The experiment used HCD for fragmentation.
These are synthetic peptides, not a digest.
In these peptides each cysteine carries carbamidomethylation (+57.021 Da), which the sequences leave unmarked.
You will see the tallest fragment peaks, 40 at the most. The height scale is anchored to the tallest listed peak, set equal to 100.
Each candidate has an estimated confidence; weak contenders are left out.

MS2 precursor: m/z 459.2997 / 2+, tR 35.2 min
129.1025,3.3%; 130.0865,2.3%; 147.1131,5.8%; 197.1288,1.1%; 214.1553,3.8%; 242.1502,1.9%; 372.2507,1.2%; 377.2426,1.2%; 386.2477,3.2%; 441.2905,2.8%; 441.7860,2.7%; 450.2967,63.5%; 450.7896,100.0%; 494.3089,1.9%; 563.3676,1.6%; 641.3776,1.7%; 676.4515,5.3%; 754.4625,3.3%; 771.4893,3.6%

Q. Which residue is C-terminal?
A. Lysine, symbol K.

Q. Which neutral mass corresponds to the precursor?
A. Using (m/z − 1.00728) × 2, the mass is 916.585 Da.

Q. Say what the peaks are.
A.
m/z 147.1131: y1
m/z 563.3676: y4
m/z 676.4515: y5
m/z 242.1502: b2
m/z 771.4893: b6
m/z 386.2477: b6^2+
m/z 129.1025: y1-H2O
m/z 130.0865: y1-NH3
m/z 494.3089: b4-NH3
m/z 641.3776: b5-NH3
m/z 754.4625: b6-NH3
m/z 377.2426: b6-H2O^2+
m/z 214.1553: a2
m/z 450.2967: parent-H2O^2+
m/z 450.7896: parent-NH3^2+

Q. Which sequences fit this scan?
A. QLIRFLK (90%)

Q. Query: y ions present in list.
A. y1, y4 and y5.

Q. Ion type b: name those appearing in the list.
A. b2 and b6.

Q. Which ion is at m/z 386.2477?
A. The annotation at m/z 386.2477 is b6^2+, which stands for the first 6 residues (QLIRFL), charge 2+.